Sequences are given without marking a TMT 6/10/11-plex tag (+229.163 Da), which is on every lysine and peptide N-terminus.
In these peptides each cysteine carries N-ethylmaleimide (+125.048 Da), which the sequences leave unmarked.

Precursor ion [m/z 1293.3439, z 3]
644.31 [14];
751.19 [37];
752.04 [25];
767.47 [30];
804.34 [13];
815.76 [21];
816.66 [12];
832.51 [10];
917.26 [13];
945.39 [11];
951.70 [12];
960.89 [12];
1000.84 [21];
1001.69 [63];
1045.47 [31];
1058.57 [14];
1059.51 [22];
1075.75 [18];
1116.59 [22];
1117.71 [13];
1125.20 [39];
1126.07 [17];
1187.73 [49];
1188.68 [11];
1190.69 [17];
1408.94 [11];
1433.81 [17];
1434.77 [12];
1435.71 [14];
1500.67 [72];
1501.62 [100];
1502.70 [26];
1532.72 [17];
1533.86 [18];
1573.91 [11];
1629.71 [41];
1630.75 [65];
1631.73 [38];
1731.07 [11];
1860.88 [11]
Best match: TGTAASNLIEVFVDGQSVMVEPGTTVLQACEK (confidence 90%)
Theoretical neutral mass: 3876.9895 Da | Matched intensity: 51% | Protein: NADH-ubiquinone oxidoreductase 75 kDa subunit, mitochondrial (Ndufs1, Q91VD9) | Termini: one end was not made by the enzyme | Residues the ladder does not order: T1-N7, V11-F12, D14-Q16, V18-M19, P22-V26, L27-Q28, A29-K32
Fragment annotation:
644.31 [14] <?>;
751.19 [37] <?>;
752.04 [25] <?>;
767.47 [30] <?>;
804.34 [13] <y4>;
815.76 [21] <?>;
816.66 [12] <?>;
832.51 [10] <b7>;
917.26 [13] <b16++>;
945.39 [11] <b8>;
951.70 [12] <b17-H2O++>;
960.89 [12] <b17++>;
1000.84 [21] <?>;
1001.69 [63] <?>;
1045.47 [31] <y6>;
1058.57 [14] <b9>;
1059.51 [22] <?>;
1075.75 [18] <b19++>;
1116.59 [22] <?>;
1117.71 [13] <?>;
1125.20 [39] <b20++>;
1126.07 [17] <?>;
1187.73 [49] <b10>;
1188.68 [11] <b10 13C>;
1190.69 [17] <?>;
1408.94 [11] <?>;
1433.81 [17] <b12>;
1434.77 [12] <b12 13C>;
1435.71 [14] <?>;
1500.67 [72] <y11>;
1501.62 [100] <?>;
1502.70 [26] <?>;
1532.72 [17] <b13>;
1533.86 [18] <b13 13C>;
1573.91 [11] <?>;
1629.71 [41] <y12>;
1630.75 [65] <b14-NH3>;
1631.73 [38] <b14-NH3 13C>;
1731.07 [11] <?>;
1860.88 [11] <?>

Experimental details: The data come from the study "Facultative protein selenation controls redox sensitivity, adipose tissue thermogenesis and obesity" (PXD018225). The origin of the sample is Mus musculus. The digesting enzyme was trypsin. Data were collected with CID fragmentation on LTQ Orbitrap Velos. Low-resolution MS/MS; allow 0.5 m/z on fragment masses.